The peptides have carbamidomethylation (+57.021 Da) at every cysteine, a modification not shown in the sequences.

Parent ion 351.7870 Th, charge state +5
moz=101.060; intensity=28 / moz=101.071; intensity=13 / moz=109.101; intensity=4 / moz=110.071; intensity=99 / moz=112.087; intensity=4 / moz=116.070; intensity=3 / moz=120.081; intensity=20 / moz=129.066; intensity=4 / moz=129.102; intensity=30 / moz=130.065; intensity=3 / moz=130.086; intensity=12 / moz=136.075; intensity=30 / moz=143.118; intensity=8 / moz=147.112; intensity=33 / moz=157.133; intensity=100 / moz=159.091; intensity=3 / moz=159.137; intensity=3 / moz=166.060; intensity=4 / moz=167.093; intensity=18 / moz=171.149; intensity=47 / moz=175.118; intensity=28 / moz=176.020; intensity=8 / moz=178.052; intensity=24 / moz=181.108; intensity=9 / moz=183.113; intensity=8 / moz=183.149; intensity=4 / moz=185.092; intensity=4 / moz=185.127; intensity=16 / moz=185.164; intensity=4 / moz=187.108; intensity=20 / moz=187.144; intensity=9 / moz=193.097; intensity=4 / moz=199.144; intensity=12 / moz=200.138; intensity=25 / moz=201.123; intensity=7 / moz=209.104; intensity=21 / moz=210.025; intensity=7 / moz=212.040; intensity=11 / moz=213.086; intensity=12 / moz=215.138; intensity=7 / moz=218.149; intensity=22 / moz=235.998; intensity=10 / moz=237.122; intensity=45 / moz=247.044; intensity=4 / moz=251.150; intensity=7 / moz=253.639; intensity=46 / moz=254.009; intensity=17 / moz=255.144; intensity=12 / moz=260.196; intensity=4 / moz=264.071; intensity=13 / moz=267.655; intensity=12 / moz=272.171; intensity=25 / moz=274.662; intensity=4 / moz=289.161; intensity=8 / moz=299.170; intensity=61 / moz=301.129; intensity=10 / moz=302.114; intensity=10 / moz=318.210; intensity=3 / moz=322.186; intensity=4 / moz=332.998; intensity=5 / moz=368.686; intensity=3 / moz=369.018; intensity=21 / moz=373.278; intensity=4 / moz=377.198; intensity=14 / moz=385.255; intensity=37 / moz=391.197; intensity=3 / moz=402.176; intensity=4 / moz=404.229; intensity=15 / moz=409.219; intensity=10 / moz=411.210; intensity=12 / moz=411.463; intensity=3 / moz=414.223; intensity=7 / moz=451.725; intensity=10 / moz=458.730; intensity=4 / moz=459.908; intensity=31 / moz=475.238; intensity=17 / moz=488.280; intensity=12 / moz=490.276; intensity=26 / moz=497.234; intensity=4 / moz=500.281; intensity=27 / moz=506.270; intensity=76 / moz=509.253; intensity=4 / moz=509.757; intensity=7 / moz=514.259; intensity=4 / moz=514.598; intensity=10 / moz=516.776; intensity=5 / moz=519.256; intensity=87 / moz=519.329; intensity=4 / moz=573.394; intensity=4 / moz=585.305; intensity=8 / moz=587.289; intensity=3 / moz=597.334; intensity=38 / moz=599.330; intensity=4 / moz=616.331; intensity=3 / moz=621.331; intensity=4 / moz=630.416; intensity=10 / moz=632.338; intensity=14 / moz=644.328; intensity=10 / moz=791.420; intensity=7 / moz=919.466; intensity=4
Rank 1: LTYHAHLQGHPDLPR
Estimated confidence: moderate
Lower-ranked matches: ITYHAHLQGHPDLPR - very weak
These differ only by I and L, which have the same mass.
Neutral mass: 1753.899 Da
Peak labels, assuming the first:
| m/z | ion |
|---|---|
| 101.071 | imm. Q |
| 110.071 | imm. H |
| 112.087 | imm. R-NH3 |
| 136.075 | imm. Y |
| 175.118 | y1 |
| 187.144 | a2 |
| 215.138 | b2 |
| 255.144 | y2-NH3 |
| 272.171 | y2 |
| 299.170 | y5²⁺ |
| 322.186 | AHL internal |
| 385.255 | y3 |
| 402.176 | TYH internal |
| 414.223 | y11³⁺ |
| 451.725 | y8-NH3²⁺ |
| 459.908 | y12³⁺ |
| 500.281 | y4 |
| 514.259 | y13³⁺ |
| 516.776 | y9²⁺ |
| 585.305 | y10²⁺ |
| 597.334 | y5 |
| 791.420 | y7 |
| 919.466 | y8 |

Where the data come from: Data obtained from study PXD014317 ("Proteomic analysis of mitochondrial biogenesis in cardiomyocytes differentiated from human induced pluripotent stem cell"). Species listed for the study: Homo sapiens and Mus musculus. Experimental condition: material: heart; time: neonatal (postnatal day 1); extract: mitochondria-enriched protein extract. The digest was prepared with trypsin. The experiment used Q Exactive as its mass spectrometer.